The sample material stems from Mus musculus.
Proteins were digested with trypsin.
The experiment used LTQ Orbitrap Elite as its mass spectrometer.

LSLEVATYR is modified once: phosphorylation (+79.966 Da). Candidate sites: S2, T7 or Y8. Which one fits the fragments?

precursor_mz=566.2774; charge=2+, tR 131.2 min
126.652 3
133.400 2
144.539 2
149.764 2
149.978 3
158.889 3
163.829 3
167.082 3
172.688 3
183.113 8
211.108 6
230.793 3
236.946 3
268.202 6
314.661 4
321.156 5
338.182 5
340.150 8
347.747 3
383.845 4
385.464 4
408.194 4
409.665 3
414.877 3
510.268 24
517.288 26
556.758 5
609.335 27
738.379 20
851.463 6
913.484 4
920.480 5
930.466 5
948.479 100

The position is S2, as in LS(ph)LEVATYR. Checked against y_4 at 510.268, y_5 at 609.335 and y_6 at 738.379: S2 fits, no fit for T7. Localization to S2 is in line with y_4 at 510.268, y_5 at 609.335 and y_6 at 738.379; localization to Y8 is not.

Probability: 99%
Matched peaks: 338.182 y_2, 510.268 y_4, 609.335 y_5, 738.379 y_6, 851.463 y_7, 321.156 y_2-NH3, 920.480 y_8-H3PO4, 183.113 b_2-H3PO4, 517.288 precursor-H3PO4++